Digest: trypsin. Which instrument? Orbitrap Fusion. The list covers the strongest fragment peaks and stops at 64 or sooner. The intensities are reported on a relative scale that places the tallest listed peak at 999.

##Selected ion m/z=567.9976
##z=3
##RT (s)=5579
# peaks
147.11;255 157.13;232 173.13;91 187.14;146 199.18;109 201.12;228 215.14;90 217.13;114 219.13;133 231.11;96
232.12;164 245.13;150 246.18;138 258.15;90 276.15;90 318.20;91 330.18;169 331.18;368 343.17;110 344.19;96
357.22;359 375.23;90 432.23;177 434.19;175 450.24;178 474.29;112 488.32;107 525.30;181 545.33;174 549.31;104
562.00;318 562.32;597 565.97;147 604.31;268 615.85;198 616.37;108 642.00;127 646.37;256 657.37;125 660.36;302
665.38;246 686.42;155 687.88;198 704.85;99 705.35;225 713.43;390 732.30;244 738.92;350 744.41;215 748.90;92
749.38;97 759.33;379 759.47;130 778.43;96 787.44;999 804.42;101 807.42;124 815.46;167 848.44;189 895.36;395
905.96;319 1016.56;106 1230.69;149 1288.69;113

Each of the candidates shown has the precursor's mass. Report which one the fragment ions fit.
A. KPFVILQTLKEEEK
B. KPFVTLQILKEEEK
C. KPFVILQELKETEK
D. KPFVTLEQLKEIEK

The peptide is KPFVTLEQLKEIEK (D).

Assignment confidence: very high, 99%
Explained peaks: 787.44 is y13 2+, 562.32 is precursor-NH3 3+, 738.92 is y12 2+, 562.00 is precursor-H2O 3+, 646.37 is y5, 147.11 is y1, 665.38 is y11 2+, 615.85 is y10 2+, 525.30 is y13 3+, 815.46 is b7, 686.42 is b6, 1230.69 is y10, 759.47 is y6, 657.37 is b11 2+, 1016.56 is y8, 344.19 is PFV internal, 276.15 is y2, 258.15 is y2-H2O